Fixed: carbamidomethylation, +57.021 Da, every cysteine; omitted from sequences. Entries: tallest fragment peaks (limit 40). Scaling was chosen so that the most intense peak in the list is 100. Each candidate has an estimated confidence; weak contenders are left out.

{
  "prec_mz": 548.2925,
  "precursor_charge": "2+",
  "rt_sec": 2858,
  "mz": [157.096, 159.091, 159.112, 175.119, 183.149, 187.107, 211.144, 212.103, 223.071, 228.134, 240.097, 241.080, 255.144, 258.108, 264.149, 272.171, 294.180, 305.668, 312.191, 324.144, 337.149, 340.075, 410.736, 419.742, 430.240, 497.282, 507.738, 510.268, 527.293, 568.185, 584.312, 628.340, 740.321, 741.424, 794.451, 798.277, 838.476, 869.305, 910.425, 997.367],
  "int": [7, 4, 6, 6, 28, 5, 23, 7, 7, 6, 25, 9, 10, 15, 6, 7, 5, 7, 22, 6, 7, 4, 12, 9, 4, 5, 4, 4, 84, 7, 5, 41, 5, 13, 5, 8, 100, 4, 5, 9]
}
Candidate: EQPLTPSAPR (prob. 99%)
Monoisotopic mass: 1094.5720 Da; Precursor mass error: -1.4 ppm; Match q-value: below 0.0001; Source protein: ATP-dependent RNA helicase DeaD (deaD, Q9I003); Residues: 453-462; Neutral mass: 1094.570 Da
Fragment matches:
- y1, 175.119
- internal PL-CO, 183.149
- internal PL, 211.144
- b2-H2O, 240.097
- b2-NH3, 241.080
- y2-NH3, 255.144
- b2, 258.108
- y5++, 264.149
- y2, 272.171
- internal PLT-H2O, 294.180
- y6-H2O++, 305.668
- internal PLT, 312.191
- b3-H2O, 337.149
- y8-H2O++, 410.736
- y8++, 419.742
- y4, 430.240
- y5-NH3, 510.268
- y5, 527.293
- y6, 628.340
- y7, 741.424
- y8, 838.476

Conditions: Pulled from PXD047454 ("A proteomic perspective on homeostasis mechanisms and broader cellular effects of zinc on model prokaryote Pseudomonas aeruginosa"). Taxon: Pseudomonas aeruginosa PAO1. Sample details: material: cells; medium: M9 minimal medium; time: 16 h (mid-log phase). The sample was digested using trypsin. Data acquired on Q Exactive.